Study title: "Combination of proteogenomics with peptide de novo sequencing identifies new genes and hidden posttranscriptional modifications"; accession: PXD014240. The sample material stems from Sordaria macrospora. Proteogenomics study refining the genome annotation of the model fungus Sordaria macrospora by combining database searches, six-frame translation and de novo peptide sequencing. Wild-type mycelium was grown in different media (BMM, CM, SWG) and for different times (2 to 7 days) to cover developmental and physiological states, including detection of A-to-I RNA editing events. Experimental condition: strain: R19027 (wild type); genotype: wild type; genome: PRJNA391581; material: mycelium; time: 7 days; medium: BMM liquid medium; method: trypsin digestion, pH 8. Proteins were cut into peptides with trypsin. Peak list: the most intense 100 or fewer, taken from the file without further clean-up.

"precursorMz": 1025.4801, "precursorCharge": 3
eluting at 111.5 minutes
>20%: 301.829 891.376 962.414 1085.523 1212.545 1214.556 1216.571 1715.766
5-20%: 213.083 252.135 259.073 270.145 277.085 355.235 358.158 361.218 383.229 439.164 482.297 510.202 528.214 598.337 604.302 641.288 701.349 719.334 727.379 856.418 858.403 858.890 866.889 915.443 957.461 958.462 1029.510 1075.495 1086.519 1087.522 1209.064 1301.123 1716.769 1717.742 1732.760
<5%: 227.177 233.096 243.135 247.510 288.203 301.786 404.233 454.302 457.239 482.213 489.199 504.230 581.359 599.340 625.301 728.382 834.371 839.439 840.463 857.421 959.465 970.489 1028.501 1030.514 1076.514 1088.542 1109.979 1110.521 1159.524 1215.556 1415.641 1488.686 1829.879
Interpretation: EM(ox)PTAIVVEEMIPMFQHLAGDDQDSVR (90%)
Molecular formula: C131H208N34O45S3 | Mass error: -0.3 ppm | Matched intensity: 48% | Bond coverage: 9 of 26 | Protein match: Protein phosphatase PP2A regulatory subunit A (SMACR_01919, A0A8S8ZHQ9) | Organism: Sordaria macrospora | Measured neutral mass: 3073.418 Da
Annotated peaks: int PTA-H2O 252.135 | b_2-H2O 259.073 | int PTA 270.145 | b_2 277.085 | int VEE 358.158 | y_3 361.218 | int PTAI 383.229 | int PTAIV 482.297 | int VEEM 489.199 | b_5-H2O 528.214 | int PTAIVV 581.359 | y_5 604.302 | b_6-H2O 641.288 | y_6 719.334 | b_8-H2O 839.439 | y_15^2+ 858.403 | y_8 891.376 | y_9 962.414 | y_10 1075.495 | y_11 1212.545 | y_15 1715.766 | y_15 iso1 1716.769